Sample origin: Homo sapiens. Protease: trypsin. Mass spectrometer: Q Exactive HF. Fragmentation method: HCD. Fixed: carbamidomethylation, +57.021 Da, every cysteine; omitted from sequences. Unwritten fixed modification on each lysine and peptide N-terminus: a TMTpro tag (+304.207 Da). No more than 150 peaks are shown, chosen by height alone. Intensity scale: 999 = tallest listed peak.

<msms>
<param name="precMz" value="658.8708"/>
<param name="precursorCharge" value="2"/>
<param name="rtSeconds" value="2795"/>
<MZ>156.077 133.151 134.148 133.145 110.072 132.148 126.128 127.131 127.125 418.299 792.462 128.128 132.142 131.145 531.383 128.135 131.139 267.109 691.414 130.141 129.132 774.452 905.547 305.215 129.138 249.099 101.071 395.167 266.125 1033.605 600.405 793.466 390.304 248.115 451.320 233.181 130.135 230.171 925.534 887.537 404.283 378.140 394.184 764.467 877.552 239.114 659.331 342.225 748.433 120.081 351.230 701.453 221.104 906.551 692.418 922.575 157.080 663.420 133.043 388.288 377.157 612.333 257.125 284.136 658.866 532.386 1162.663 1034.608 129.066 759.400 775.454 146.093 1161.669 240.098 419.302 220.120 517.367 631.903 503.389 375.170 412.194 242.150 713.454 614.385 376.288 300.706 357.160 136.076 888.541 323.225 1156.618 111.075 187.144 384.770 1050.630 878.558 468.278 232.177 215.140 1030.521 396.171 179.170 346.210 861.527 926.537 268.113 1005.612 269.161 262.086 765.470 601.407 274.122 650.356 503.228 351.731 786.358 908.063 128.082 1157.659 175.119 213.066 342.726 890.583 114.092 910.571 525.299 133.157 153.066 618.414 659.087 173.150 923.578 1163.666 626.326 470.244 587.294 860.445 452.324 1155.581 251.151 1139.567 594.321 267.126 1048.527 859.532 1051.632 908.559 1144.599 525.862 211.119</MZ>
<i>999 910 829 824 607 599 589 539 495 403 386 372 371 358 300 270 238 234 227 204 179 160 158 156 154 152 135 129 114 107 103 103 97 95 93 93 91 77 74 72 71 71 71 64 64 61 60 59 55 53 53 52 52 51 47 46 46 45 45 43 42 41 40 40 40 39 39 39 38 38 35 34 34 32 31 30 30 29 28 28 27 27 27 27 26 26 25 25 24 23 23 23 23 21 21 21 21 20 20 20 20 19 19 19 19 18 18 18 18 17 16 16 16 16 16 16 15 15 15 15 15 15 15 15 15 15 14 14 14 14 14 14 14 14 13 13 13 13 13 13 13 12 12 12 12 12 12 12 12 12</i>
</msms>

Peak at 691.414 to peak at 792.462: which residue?
They sit 101.048 apart, and that matches threonine (T) (residue mass 101.048).

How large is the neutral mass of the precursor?
Taking the proton mass 1.00728 off the m/z and then multiplying by 2 gives 1315.727 Da.

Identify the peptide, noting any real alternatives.
LICTIQQH
ID confidence: very strong, 99%
Close rivals: none

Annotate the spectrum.
156.077 = y1 | 284.136 = y2 | 412.194 = y3 | 626.326 = y5 | 786.358 = y6 | 418.299 = b1 | 531.383 = b2 | 691.414 = b3 | 792.462 = b4 | 905.547 = b5 | 1033.605 = b6 | 1161.669 = b7 | 266.125 = y2-H2O | 267.109 = y2-NH3 | 394.184 = y3-H2O | 395.167 = y3-NH3 | 774.452 = b4-H2O | 887.537 = b5-H2O | 390.304 = a1 | 503.389 = a2 | 663.420 = a3 | 764.467 = a4 | 877.552 = a5 | 1005.612 = a6 | 650.356 = precursor-NH3++ | 187.144 = int. TI-CO | 215.140 = int. TI | 242.150 = int. IQ | 257.125 = int. QQ | 262.086 = int. CT | 274.122 = int. IC | 357.160 = int. ICT-H2O | 375.170 = int. ICT | 503.228 = int. CTIQ | 101.071 = immonium Q | 110.072 = immonium H | 133.043 = immonium C(cam) | 305.215 = cleaved tag | 126.128 = reporter ion | 127.125 = reporter ion | 127.131 = reporter ion | 128.128 = reporter ion | 128.135 = reporter ion | 129.132 = reporter ion | 129.138 = reporter ion | 130.135 = reporter ion | 130.141 = reporter ion | 131.139 = reporter ion | 131.145 = reporter ion | 132.142 = reporter ion | 132.148 = reporter ion | 133.145 = reporter ion | 133.151 = reporter ion | 133.157 = reporter ion | 134.148 = reporter ion | 111.075 = immonium H 13C | 157.080 = y1 13C | 267.126 = y2-H2O 13C | 268.113 = y2-NH3 13C | 396.171 = y3-NH3 13C | 419.302 = b1 13C | 532.386 = b2 13C | 692.418 = b3 13C | 765.470 = a4 13C | 775.454 = b4-H2O 13C | 793.466 = b4 13C | 878.558 = a5 13C | 888.541 = b5-H2O 13C | 906.551 = b5 13C | 1034.608 = b6 13C | 1162.663 = b7 13C | 1163.666 = b7 13C2